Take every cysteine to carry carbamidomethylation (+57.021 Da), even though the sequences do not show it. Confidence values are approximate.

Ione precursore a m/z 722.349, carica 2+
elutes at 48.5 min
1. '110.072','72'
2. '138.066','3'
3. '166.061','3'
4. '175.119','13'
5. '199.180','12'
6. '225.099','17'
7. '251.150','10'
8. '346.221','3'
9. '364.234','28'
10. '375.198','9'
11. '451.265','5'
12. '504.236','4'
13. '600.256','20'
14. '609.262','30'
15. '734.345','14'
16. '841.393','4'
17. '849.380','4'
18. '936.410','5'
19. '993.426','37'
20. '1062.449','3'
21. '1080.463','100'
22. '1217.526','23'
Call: ILHSGSDMVEAER
Conf.: secure
Mods: none
Matched intensity: 99%
Backbone bonds with an ion: 10 of 12
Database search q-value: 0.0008
Observed mass: 1442.683 Da
Order taken from the database: A11-E12
Identified fragments: 110.072 immonium H | 175.119 y1+ | 199.180 a2+ | 225.099 internal-HS | 251.150 internal-LH | 346.221 b3-H2O+ | 364.234 b3+ | 375.198 y3+ | 451.265 b4+ | 504.236 y4+ | 600.256 y11-H2O++ | 609.262 y11++ | 734.345 y6+ | 841.393 b8+ | 849.380 y7+ | 936.410 y8+ | 993.426 y9+ | 1062.449 y10-H2O+ | 1080.463 y10+ | 1217.526 y11+

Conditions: The proteins underwent trypsin digestion. Acquired on Q Exactive Plus.